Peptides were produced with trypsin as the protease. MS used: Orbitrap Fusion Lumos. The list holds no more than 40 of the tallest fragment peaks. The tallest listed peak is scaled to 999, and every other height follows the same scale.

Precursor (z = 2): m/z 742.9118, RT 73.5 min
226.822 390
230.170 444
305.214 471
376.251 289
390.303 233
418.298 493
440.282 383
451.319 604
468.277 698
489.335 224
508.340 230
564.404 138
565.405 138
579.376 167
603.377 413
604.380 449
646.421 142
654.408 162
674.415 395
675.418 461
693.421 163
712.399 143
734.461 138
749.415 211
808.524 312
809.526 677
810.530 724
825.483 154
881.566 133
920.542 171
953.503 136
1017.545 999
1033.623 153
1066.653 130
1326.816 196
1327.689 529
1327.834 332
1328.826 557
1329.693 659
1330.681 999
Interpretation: [+304.2071]-YPFLLSNGNR
Estimated confidence: 90%
Mods: a TMTpro tag on the N-terminus | Molecular formula: C62[13C]7H106N16[15N]2O18 | Precursor mass error: -1.2 ppm | Backbone bonds with an ion: 3 of 9 | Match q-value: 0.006 | Observed mass: 1483.809 Da | Residues whose order the peaks leave open: P2-F3, L5-R10
Fragment ions:
305.214,whole tag
440.282,a1
468.277,b1
712.399,b3
825.483,b4
920.542,b5-18
1017.545,y9